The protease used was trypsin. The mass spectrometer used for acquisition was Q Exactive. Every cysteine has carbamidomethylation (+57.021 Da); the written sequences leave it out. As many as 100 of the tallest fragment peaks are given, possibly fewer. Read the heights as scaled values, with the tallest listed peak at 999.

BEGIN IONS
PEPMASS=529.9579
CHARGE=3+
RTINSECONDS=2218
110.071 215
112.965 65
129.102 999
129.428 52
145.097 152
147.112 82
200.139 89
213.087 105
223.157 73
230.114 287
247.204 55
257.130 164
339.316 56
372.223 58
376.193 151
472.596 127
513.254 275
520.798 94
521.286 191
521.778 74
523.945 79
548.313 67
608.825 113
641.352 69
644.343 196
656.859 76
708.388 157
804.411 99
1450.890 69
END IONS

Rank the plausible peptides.
  TAKAEAIVYKHGSGR [99%]

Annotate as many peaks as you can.
110.071 (Imm-H), 145.097 (a(2)), 200.139 (int. AK), 257.130 (y(5)++), 372.223 (b(4)), 376.193 (y(4)), 472.596 (y(13)+++), 513.254 (y(5)), 608.825 (y(11)++), 641.352 (y(6)), 644.343 (y(12)++), 708.388 (y(13)++), 804.411 (y(7))